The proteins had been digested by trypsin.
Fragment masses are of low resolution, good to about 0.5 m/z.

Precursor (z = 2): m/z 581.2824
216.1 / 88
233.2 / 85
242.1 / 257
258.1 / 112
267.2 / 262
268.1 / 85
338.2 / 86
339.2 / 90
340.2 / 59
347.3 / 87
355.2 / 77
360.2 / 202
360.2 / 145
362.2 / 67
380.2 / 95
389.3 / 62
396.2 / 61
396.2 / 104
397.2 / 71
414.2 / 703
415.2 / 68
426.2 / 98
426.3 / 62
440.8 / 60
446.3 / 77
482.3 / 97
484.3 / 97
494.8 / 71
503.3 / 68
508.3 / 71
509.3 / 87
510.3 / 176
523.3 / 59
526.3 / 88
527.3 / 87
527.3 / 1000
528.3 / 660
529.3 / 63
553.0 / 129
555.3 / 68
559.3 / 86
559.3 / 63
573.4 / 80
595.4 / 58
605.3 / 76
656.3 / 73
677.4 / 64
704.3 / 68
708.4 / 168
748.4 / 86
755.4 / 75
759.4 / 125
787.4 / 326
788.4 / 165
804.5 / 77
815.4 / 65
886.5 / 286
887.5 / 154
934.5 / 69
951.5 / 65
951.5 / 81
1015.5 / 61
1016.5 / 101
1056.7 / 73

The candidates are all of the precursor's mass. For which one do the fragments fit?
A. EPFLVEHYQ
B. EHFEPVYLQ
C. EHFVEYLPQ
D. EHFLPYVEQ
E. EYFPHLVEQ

It is D, EHFLPYVEQ. Match counts for b and y ions: 5 for A, 5 for B, 5 for C, 8 for D and 5 for E.

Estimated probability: 0.98
Identified fragments:
m/z 258.1: y2-H2O
m/z 267.2: b2
m/z 396.2: b3-H2O
m/z 414.2: b3
m/z 415.2: b3 isotope
m/z 509.3: b4-H2O
m/z 527.3: b4
m/z 748.4: y6
m/z 759.4: a6
m/z 787.4: b6
m/z 788.4: b6 isotope
m/z 886.5: b7
m/z 887.5: b7 isotope